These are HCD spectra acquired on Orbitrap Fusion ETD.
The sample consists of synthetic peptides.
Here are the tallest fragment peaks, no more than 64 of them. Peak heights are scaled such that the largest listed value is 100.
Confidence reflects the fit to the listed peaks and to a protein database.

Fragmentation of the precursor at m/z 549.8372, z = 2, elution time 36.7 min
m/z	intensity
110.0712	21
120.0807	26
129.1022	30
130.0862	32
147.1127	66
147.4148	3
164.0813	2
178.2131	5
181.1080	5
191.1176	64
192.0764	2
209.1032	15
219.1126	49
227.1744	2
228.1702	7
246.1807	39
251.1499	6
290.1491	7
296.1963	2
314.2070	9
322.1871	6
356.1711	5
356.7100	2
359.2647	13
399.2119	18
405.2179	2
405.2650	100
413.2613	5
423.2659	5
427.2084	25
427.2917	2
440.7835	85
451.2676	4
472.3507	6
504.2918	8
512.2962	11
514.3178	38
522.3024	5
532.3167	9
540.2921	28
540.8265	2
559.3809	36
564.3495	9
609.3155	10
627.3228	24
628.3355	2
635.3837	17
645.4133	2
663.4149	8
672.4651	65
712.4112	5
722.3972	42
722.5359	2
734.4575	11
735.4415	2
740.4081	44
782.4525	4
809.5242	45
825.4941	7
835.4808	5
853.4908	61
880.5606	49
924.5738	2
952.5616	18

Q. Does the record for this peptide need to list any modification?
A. No, none.

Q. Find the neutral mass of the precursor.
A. The expression (m/z − 1.00728) × 2 evaluates to 1097.660 Da.

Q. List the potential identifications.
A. AFAHLSILVK (99%)

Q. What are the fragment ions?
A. Imm-H at 110.0712, Imm-F at 120.0807, y1-H2O at 129.1022, y1-NH3 at 130.0862, y1 at 147.1127, int. AH-CO at 181.1080, a2 at 191.1176, int. AH at 209.1032, b2 at 219.1126, int. IL at 227.1744, y2-H2O at 228.1702, y2 at 246.1807, int. HL at 251.1499, b3 at 290.1491, int. LSI-H2O at 296.1963, int. LSI at 314.2070, int. AHL at 322.1871, int. FAH at 356.1711, y3 at 359.2647, a4 at 399.2119, y7²⁺ at 405.2650, b4 at 427.2084, int. LSIL at 427.2917, y8²⁺ at 440.7835, int. HLSI at 451.2676, y4 at 472.3507, a5 at 512.2962, y9²⁺ at 514.3178, b5 at 540.2921, p-H2O²⁺ at 540.8265, y5 at 559.3809, b6-H2O at 609.3155, b6 at 627.3228, b6 iso1 at 628.3355, y6 at 672.4651, a7 at 712.4112, b7-H2O at 722.3972, b7 at 740.4081, y7 at 809.5242, a8 at 825.4941, b8-H2O at 835.4808, b8 at 853.4908, y8 at 880.5606, a9 at 924.5738, b9 at 952.5616

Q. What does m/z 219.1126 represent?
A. m/z 219.1126: b2, the first 2 residues (AF), charge 1+.

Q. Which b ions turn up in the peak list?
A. b2, b3, b4, b5, b6, b7, b8 and b9.